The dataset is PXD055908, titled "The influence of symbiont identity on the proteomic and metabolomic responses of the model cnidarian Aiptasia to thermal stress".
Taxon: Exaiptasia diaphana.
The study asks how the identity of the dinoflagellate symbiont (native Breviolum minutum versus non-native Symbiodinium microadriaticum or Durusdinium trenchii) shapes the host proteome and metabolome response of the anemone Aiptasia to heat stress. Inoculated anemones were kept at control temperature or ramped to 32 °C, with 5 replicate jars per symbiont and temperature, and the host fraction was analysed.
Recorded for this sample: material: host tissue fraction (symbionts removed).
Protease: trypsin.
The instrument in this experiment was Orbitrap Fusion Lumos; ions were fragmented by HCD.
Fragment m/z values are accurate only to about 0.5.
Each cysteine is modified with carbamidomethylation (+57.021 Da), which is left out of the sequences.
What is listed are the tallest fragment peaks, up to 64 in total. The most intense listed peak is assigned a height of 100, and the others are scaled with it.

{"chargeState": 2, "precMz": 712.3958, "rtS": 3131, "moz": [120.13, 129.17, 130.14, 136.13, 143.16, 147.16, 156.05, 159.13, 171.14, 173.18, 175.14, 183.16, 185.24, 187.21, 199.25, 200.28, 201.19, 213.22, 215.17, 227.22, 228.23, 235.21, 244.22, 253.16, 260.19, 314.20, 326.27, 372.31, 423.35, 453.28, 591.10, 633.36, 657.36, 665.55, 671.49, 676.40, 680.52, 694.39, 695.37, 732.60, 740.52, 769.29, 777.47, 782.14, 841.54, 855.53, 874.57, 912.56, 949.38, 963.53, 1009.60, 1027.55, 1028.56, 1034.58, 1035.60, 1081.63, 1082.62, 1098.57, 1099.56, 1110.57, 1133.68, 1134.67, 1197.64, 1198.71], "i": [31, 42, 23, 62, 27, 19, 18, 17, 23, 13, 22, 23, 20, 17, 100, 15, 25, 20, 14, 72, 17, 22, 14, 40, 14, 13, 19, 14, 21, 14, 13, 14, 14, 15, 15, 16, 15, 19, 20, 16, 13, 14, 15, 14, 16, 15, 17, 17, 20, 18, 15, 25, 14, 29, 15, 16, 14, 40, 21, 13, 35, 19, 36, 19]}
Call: IIVADATM[+15.9949]GLYIK (99%)
Modified residues: oxidation on M8
Calculated monoisotopic mass: 1422.7792 Da
Mass error: -1.5 ppm
Intensity explained: 39%
Cleavages seen: 9 of 12
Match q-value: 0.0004
Protein: Uncharacterized protein (A0A913Y2I3)
Residues: 378-390
Measured neutral mass: 1422.777 Da
Order not fixed by the main ion series: M8-L10
Peak annotations: y1-18 = 129.17; imm Y = 136.13; y1 = 147.16; a2 = 199.25; b2 = 227.22; y2 = 260.19; b3 = 326.27; y3 = 423.35; y6 = 740.52; y7 = 841.54; y8 = 912.56; y9 = 1027.55; y9 isotope = 1028.56; y10 = 1098.57; y10 isotope = 1099.56; y11 = 1197.64; y11 isotope = 1198.71